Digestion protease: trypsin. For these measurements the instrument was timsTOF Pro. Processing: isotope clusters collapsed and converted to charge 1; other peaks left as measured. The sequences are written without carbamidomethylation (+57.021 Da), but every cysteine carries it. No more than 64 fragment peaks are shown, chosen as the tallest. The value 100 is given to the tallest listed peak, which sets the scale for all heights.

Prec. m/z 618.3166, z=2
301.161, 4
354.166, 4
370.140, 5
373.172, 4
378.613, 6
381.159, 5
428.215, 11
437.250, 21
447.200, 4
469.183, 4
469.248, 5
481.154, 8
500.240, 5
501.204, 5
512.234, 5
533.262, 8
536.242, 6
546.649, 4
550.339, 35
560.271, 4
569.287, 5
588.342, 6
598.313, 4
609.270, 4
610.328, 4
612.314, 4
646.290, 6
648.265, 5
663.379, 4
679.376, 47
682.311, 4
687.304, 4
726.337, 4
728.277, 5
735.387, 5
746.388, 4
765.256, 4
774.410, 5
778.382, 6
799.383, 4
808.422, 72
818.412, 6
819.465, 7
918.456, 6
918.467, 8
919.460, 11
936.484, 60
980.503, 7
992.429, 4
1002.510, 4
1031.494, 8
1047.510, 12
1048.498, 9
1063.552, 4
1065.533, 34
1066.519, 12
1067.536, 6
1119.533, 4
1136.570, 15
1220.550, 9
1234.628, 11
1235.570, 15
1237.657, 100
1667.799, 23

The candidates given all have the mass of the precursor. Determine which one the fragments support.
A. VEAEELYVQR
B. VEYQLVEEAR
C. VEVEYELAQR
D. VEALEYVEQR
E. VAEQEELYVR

The answer is E. Ion matches (b and y): 2 for A, 1 for B, 1 for C, 2 for D and 10 for E.

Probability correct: 99%
Annotated peaks: 437.250 -> y3 +YVR; 550.339 -> y4 +L; 679.376 -> y5 +E; 808.422 -> y6 +E; 936.484 -> y7 +Q; 1065.533 -> y8 +E; 533.262 -> y8++; 1136.570 -> y9 +A; 428.215 -> b4; 799.383 -> b7 +EEL; 918.467 -> y7-H2O; 919.460 -> y7-NH3; 1047.510 -> y8-H2O; 1048.498 -> y8-NH3; 1119.533 -> y9-NH3; 560.271 -> y9-NH3++